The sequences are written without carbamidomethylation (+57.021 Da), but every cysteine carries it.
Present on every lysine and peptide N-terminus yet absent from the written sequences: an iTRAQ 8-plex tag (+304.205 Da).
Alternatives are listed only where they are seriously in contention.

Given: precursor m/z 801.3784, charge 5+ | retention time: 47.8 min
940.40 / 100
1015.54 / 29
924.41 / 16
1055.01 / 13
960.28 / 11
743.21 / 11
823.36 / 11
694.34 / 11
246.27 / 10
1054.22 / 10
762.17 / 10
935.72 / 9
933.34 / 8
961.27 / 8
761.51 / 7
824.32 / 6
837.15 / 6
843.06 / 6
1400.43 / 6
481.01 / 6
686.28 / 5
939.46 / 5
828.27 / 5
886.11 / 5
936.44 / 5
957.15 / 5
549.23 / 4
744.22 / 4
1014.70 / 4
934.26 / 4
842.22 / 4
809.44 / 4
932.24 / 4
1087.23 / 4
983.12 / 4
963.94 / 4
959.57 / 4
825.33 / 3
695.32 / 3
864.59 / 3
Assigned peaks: 246.27 is y2+ +AR | 549.23 is y5+ +STD | 686.28 is y6+ +H | 743.21 is y7+ +G | 842.22 is y8+ +V | 694.34 is b3+ +FLE | 823.36 is b4+ +E | 960.28 is b5+ +H | 924.41 is b23+++ | 940.40 is y9-NH3+ | 695.32 is b3+ M+1 | 744.22 is y7+ M+1 | 961.27 is b5+ M+1
Candidate peptides:
1. FLEEHPGGEEVLREQAGGDATENFEDVGHSTDAR [0.99]
Elemental formula: C162[13C]7H256N49[15N]O63
Precursor error: -0.4 ppm
Explained intensity: 53%
Order taken from the database: F1-E3, P6-N23, F24-D26, S30-D32, A33-R34

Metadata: The biological source of the sample is Rattus rattus. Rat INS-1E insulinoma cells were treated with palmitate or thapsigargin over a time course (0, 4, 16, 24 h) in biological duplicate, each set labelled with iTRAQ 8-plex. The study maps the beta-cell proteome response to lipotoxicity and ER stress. The sample: material: INS-1E insulinoma cells; strain: INS-1E. Digest: trypsin. These are CID spectra acquired on LTQ Orbitrap Velos. Fragment masses are of low resolution, good to about 0.5 m/z.